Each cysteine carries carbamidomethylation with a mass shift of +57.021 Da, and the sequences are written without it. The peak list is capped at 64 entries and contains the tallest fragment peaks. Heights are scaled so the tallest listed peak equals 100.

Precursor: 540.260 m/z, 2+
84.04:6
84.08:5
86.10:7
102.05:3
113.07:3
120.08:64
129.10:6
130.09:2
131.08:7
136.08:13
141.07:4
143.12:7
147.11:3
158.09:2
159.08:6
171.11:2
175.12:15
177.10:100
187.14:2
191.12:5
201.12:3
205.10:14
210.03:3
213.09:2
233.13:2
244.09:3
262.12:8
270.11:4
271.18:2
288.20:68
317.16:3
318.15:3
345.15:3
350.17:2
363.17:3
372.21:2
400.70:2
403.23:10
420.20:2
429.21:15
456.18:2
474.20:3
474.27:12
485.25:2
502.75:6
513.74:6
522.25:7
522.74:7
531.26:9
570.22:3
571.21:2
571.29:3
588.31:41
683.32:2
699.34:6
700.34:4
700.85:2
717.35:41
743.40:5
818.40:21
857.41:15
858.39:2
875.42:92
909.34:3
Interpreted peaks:
y1 +R: 175.12
y2 +L: 288.20
y3 +D: 403.23
y4 +A: 474.27
y5 +N: 588.31
y6 +E: 717.35
y7 +T: 818.40
y8 +G: 875.42
b2 +GF: 205.10
b3 +G: 262.12
b4 +T: 363.17
y1-NH3: 158.09
y2-NH3: 271.18
y5-NH3: 571.29
y6-H2O: 699.34
y7-H2O^2: 400.70
y8-H2O: 857.41
y8-NH3: 858.39
y8-H2O^2: 429.21
y9-H2O^2: 502.75
b4-H2O: 345.15
b5-H2O: 474.20
a2: 177.10
p-H2O^2: 531.26
internal GT-CO: 131.08
internal GT-H2O: 141.07
internal GT: 159.08
internal EN: 244.09
immonium E-H2O: 84.04
immonium L/I: 86.10
immonium E: 102.05
immonium F: 120.08
Match: GFGTENADLR
Posterior probability: 0.99
Cleavages seen: 8 of 9; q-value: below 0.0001; Protein: CRAL-TRIO domain-containing protein (KIW84_041872, A0A9D4X9S3); Protein positions: 181-190; Order not shown by the fragments: G1-F2

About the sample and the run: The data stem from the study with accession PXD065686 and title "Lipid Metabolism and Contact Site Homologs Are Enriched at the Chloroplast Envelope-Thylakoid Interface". The biological material was derived from Lathyrus oleraceus. Sample conditions: material: chloroplast membrane fraction; extract: sucrose gradient membrane fraction, in-gel tryptic digest. Proteins were cut into peptides with trypsin. Mass spectrometer used: Orbitrap Eclipse.